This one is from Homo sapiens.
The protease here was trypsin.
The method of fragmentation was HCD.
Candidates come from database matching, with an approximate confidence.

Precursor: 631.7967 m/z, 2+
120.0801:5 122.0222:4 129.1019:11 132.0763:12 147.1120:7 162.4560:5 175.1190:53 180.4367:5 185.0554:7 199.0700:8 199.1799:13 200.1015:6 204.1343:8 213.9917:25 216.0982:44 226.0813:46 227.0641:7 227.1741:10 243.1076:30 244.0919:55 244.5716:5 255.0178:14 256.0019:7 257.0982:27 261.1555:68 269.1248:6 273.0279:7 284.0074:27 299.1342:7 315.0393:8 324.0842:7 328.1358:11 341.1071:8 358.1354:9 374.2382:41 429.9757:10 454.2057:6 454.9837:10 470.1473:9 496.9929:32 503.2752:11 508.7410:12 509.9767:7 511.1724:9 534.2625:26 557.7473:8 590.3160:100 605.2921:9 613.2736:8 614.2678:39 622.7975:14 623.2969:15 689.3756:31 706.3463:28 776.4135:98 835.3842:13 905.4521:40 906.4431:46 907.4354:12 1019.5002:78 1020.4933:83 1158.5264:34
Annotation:
147.1120,y1
204.1343,y2
261.1555,y3
374.2382,y4
503.2752,y5
590.3160,y6
689.3756,y7
776.4135,y8
905.4521,y9
1019.5002,y10
244.0919,b2
358.1354,b3
129.1019,y1-H2O
226.0813,b2-H2O
227.0641,b2-NH3
341.1071,b3-NH3
470.1473,b4-NH3
216.0982,a2
622.7975,p-H2O(2+)
243.1076,int(QN)
623.2969,p-H2O(2+)+i
Assignment: N[+0.9840]QNESVSEIGGK, probability 0.50 / NQ[+0.9840]NESVSEIGGK, probability 0.30 / NQN[+0.9840]ESVSEIGGK, probability 0.15
Organism: Homo sapiens; Precursor neutral mass: 1261.579 Da